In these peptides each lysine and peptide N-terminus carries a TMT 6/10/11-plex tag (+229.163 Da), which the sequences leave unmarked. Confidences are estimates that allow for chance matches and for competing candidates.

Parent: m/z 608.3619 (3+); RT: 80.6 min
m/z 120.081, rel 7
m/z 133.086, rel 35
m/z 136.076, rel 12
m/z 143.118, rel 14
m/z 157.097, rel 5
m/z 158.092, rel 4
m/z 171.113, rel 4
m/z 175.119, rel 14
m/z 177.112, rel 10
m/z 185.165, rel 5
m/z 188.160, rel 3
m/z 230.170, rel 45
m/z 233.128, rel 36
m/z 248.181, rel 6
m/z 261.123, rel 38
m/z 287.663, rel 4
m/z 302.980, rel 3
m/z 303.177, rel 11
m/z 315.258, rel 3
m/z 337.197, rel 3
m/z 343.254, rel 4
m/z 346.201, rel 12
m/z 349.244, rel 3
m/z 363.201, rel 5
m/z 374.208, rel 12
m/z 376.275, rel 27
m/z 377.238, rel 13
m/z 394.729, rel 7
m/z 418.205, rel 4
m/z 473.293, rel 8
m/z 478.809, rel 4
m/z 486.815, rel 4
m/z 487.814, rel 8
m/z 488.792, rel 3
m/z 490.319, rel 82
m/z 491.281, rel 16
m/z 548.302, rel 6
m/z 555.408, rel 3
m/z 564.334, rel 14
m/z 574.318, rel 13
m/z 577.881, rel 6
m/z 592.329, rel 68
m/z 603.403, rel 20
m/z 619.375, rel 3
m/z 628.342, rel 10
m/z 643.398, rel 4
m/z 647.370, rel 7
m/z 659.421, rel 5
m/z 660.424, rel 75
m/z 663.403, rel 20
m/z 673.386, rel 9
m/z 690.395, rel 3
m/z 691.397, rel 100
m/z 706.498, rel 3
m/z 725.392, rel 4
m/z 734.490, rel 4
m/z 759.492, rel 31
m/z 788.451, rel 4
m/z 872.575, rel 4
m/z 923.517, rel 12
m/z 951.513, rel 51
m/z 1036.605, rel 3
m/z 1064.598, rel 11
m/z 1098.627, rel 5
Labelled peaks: {"b4": 691.397, "y2": 490.319, "y4": 660.424, "b3": 592.329, "b6": 951.513, "tag ion": 230.170, "internal-PY": 261.123, "internal-PY-CO": 233.128, "y5": 759.492, "y1": 376.275, "y3": 603.403, "a4": 663.403, "b2": 491.281, "internal-GI-CO": 143.118, "a3": 564.334, "b1": 377.238, "b3-H2O": 574.318, "imm Y": 136.076, "a6": 923.517, "internal-PYI": 374.208, "b7": 1064.598, "b4-H2O": 673.386, "y2-NH3": 473.293, "imm F": 120.081, "internal-VG": 157.097, "y6": 872.575, "b5": 788.451, "internal-GI": 171.113, "y4-NH3": 643.398, "a7": 1036.605, "a1": 349.244}
Peptide call: FNTVPYIVGINK
Posterior probability: 99%
PTMs: only the fixed ones
Mass error: -6.6 ppm
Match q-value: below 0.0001
Neutral mass: 1822.064 Da
Residues the ladder does not order: none

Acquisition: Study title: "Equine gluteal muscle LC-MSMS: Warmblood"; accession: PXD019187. The analysed material came from Equus caballus. Conditions of this sample: strain: Warmblood; material: gluteus medius muscle; mixed groups: myofibrillar myopathy and control horses in one TMT10 set; extract: RIPA buffer protein extract, tryptic peptides. Peptides were produced with trypsin as the protease. The instrument was Q Exactive HF.